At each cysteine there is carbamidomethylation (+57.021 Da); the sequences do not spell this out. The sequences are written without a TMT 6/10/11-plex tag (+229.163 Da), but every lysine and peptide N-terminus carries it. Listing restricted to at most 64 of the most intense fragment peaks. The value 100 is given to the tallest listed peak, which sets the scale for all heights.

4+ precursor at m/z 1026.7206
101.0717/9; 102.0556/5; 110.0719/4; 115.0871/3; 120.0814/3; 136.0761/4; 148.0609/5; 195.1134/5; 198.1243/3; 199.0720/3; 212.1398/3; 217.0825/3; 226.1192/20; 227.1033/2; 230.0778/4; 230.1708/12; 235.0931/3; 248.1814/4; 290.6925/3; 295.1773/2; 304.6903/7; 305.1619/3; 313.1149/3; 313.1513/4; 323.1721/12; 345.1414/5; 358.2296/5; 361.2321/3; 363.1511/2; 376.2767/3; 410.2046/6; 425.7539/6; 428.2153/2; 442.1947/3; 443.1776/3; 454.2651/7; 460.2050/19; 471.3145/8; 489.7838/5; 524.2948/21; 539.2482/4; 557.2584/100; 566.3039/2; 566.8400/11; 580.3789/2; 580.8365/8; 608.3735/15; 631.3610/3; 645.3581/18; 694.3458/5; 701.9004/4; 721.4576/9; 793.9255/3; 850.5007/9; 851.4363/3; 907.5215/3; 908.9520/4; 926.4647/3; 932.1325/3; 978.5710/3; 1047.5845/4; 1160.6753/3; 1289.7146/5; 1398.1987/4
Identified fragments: 148.0609 is y1, 235.0931 is y2, 363.1511 is y3, 460.2050 is y4, 557.2584 is y5, 358.2296 is b1, 471.3145 is b2, 608.3735 is b3, 304.6903 is b3²⁺, 721.4576 is b4, 361.2321 is b4²⁺, 850.5007 is b5, 425.7539 is b5²⁺, 907.5215 is b6, 454.2651 is b6²⁺, 489.7838 is b7²⁺, 694.3458 is b10²⁺, 217.0825 is y2-H2O, 345.1414 is y3-H2O, 442.1947 is y4-H2O, 443.1776 is y4-NH3, 539.2482 is y5-H2O, 1047.5845 is b8-H3PO4, 524.2948 is b8-H3PO4²⁺, 1160.6753 is b9-H3PO4, 580.8365 is b9-H3PO4²⁺, 1289.7146 is b10-H3PO4, 645.3581 is b10-H3PO4²⁺, 701.9004 is b11-H3PO4²⁺, 580.3789 is a3, 195.1134 is int(PP), 198.1243 is int(QP-CO), 226.1192 is int(QP), 230.0778 is int(ND), 313.1513 is int(PQS), 323.1721 is int(QPP), 410.2046 is int(PPQS), 101.0717 is immonium Q, 102.0556 is immonium E, 110.0719 is immonium H, 230.1708 is tag ion
ID: QLHIEGAS(+79.97)LELS(+79.97)DDDTESKTSDVNDTQPPQSE
Probability correct: 25%
Other contenders: QLHIEGAS(+79.97)LELSDDDTESKTS(+79.97)DVNDTQPPQSE, probability 20%; QLHIEGAS(+79.97)LELSDDDTES(+79.97)KTSDVNDTQPPQSE, probability 20%; QLHIEGAS(+79.97)LELSDDDT(+79.97)ESKTSDVNDTQPPQSE, probability 15%; other, probability 20%
Localization is not certain.
Observed mass: 4102.853 Da

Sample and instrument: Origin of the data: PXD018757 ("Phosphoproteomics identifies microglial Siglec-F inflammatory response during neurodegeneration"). Species sampled: Mus musculus. The sample: method: TMT labelled, phosphopeptide enrichment, LC-MS/MS. Proteolytic enzyme: trypsin. Fragmentation type: HCD.